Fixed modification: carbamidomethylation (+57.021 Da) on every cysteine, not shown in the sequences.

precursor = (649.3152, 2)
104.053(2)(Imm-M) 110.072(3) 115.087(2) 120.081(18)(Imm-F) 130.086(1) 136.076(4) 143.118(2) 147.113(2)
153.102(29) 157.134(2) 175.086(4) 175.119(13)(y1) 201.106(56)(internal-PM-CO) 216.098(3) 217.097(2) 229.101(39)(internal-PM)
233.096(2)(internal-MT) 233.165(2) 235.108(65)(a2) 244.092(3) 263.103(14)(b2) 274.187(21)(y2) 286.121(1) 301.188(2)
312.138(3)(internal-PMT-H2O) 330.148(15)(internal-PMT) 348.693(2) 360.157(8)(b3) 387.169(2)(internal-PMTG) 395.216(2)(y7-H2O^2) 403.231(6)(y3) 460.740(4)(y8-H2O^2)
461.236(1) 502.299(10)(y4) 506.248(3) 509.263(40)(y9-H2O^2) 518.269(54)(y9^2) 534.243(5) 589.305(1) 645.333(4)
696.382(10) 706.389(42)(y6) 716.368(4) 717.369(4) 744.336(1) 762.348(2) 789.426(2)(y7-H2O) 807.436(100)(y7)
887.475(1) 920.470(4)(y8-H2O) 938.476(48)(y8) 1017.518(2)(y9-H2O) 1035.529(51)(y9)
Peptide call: DFPMTGFVEVR [high]
Modified residues: none
Theoretical neutral mass: 1296.6173 Da
Precursor error: -1.1 ppm
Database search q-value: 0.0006
Source protein: NADH-quinone oxidoreductase subunit C (nuoC, A0A3G8M2V6)
Neutral mass: 1296.616 Da

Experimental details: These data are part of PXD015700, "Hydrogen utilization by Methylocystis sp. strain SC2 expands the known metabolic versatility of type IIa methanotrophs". The sample derives from Methylocystis hydrogenophila. Sample conditions: strain: SC2; material: cells. The peptides result from digestion with trypsin. Acquisition was done on Q Exactive.